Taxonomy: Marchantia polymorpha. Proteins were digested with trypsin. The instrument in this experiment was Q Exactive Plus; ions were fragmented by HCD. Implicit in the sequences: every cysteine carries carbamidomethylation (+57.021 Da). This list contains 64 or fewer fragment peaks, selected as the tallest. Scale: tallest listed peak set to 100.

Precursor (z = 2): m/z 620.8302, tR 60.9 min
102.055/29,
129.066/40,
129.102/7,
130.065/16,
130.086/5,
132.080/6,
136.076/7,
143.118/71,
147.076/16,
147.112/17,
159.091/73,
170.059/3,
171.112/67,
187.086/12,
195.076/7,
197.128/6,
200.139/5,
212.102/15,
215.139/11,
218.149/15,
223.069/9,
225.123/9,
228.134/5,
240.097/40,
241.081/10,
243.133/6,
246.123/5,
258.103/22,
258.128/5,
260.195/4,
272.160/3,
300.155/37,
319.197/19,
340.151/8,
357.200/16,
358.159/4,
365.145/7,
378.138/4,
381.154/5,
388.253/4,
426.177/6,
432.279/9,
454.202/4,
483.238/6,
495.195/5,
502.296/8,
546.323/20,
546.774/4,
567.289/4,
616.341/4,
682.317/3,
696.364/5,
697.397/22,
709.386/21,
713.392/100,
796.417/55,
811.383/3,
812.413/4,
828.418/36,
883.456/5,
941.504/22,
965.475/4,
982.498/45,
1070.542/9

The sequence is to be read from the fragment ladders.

The precursor ion (m/z 620.8302, charge 2+) has a neutral mass of 1239.646 Da.

y ladder from the C-terminus, baseline water + proton = 19.018:
y1 147.112: +128.094 = K
y2 260.195: +113.083 = L/I
y(n) 388.253: +128.058 = possibly Q, or A + G (order not shown)
y(n) 502.296: +114.043 = N
y(n) 616.341: +114.045 = N
y(n) 713.392: +97.051 = P
y(n) 828.418: +115.026 = D
y(n) 941.504: +113.086 = L/I
y(n) 1070.542: +129.038 = E
From the last y ion to the intact peptide (MH+): 170.11 = possibly A + V, or G + L/I (order not shown)

Start at 1.007 (a proton) and follow the b series from the N-terminus:
b2 171.112: +170.105 = possibly A + V, or G + L/I (order not shown)
b3 300.155: +129.043 = E

Result: (170.105 Da)ELDPNN(128.058 Da)LK, incomplete where a mass is shown. Mass does not tell L from I, so L stands for either.

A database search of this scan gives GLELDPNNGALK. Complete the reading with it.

The gap of 170.105 is GL, calculated 170.106.
The gap of 128.058 is GA, calculated 128.059.
Total: 1239.646 Da calculated, 1239.646 Da from the precursor.

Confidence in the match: almost certain, 99%
Peak assignments: 102.06 (imm. E), 129.10 (y1-H2O), 130.09 (y1-NH3), 143.12 (a2), 147.11 (y1), 171.11 (b2), 260.20 (y2), 272.16 (a3), 300.16 (b3), 340.15 (int ELD-H2O), 357.20 (y7^2), 358.16 (int ELD), 388.25 (y4), 454.20 (int PNNGA), 502.30 (y5), 567.29 (int PNNGAL), 616.34 (y6), 696.36 (y7-NH3), 713.39 (y7), 828.42 (y8), 941.50 (y9), 1070.54 (y10)